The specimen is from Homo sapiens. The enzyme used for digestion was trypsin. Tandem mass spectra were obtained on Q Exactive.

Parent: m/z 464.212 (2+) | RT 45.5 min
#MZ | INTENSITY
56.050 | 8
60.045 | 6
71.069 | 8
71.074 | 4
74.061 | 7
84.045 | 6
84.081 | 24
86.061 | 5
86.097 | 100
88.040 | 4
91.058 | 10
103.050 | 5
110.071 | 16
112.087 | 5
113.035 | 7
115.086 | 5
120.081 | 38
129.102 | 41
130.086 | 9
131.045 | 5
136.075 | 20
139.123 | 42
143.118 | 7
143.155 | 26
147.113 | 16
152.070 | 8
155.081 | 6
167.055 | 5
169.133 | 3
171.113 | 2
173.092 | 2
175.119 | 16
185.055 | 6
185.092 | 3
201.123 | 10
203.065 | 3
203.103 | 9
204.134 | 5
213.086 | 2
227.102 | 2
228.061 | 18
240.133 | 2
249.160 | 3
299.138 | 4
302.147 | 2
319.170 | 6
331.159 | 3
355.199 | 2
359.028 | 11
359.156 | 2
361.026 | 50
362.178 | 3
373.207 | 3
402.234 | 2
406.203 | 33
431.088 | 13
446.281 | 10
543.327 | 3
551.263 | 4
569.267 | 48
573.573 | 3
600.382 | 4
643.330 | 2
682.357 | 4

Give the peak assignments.
ion	m/z
immonium L/I	86.097
y5	569.267
y4	406.203
immonium Y	136.075
b2-H2O	228.061
y1	175.119
y3	319.170
immonium S	60.045
b1	131.045
a1	103.050
immonium R-NH3	112.087
immonium D	88.040
y6	682.357
y5-H2O	551.263
a3	331.159
b3	359.156
y3-NH3	302.147

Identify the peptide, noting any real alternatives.
- [+43.0058]-SDLYSSGR (prob. 90%)

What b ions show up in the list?
b1 and b3.

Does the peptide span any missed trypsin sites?
Zero missed sites.